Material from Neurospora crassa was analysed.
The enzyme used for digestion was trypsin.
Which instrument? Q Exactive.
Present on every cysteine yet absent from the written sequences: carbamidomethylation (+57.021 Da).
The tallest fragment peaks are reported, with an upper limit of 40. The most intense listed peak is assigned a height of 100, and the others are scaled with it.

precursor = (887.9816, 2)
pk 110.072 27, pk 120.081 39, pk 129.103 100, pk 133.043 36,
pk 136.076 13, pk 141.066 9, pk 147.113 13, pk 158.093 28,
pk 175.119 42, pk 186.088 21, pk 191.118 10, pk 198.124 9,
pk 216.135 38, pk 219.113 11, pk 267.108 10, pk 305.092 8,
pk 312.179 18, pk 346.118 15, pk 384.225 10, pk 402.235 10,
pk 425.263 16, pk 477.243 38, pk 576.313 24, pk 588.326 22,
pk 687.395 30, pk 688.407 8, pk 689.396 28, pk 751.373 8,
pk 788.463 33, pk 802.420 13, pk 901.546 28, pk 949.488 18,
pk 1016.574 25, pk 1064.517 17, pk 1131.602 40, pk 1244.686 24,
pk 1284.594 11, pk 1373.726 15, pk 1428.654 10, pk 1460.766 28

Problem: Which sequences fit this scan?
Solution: VSKSEIDDIVLVGGSTR [very strong, 99%]

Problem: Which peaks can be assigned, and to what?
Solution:
175.12  y1
1131.60  y11
477.24  y5
216.14  internal SK
788.46  y8
1460.77  y14
689.40  y7
901.55  y9
158.09  y1-NH3
1016.57  y10
1244.69  y12
576.31  y6
1373.73  y13
384.23  b4-H2O
402.24  b4
198.12  internal SK-H2O

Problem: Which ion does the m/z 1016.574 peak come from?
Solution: At m/z 1016.574 the ion is y10, which denotes the last 10 residues (DIVLVGGSTR), charge 1+.

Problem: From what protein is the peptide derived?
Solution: Endoplasmic reticulum chaperone BiP (grp78, P78695), residues 360 to 376.

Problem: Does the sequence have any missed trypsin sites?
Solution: The count is 1, after K3.

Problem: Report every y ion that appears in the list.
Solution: y1, y5, y6, y7, y8, y9, y10, y11, y12, y13 and y14.